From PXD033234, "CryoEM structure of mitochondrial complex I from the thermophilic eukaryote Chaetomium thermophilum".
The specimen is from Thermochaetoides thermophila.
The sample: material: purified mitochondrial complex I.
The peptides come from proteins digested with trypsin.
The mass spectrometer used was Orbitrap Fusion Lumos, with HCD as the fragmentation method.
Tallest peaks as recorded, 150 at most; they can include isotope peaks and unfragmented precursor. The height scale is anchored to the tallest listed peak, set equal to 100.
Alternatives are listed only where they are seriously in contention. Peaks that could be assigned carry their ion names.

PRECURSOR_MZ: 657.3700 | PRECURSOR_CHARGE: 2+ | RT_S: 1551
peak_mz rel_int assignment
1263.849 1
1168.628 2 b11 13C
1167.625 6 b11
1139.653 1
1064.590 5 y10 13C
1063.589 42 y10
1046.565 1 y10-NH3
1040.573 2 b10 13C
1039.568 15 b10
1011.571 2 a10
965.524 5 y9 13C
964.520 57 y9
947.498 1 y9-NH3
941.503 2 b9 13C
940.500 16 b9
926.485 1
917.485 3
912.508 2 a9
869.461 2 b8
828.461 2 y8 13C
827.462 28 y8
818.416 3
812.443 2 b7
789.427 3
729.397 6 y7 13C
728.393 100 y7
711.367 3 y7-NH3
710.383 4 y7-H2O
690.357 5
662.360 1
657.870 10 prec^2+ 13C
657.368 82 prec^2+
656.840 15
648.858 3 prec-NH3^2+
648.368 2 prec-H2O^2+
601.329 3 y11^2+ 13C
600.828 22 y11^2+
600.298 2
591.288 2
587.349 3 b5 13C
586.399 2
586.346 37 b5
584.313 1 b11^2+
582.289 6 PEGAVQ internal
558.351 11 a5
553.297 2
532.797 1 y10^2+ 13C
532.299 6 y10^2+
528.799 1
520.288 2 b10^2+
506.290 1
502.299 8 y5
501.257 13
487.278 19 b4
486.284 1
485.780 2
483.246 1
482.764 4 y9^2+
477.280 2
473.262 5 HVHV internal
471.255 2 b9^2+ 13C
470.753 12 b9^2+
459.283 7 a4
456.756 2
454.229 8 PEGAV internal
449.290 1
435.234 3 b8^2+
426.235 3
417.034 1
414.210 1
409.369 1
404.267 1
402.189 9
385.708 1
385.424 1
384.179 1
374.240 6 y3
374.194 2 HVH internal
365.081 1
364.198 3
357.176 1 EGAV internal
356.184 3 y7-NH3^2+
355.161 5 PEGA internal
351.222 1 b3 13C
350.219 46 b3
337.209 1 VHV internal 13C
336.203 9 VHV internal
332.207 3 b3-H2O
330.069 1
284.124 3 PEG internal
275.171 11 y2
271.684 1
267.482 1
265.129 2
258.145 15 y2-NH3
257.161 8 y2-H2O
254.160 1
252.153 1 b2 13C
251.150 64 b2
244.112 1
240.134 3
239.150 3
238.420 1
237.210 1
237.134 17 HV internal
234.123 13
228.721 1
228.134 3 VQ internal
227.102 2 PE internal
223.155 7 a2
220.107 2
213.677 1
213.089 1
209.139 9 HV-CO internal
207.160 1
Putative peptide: IHVHVPEGAVQK
P(correct): 99%
Mods: none; Molecular formula: C59H96N18O16; Monoisotopic mass: 1312.7252 Da; Matched intensity: 87%; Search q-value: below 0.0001; Protein match: Lon protease homolog, mitochondrial (PIM1, G0S8D7); Location: 992-1003; Taxon: Chaetomium thermophilum; Precursor neutral mass: 1312.725 Da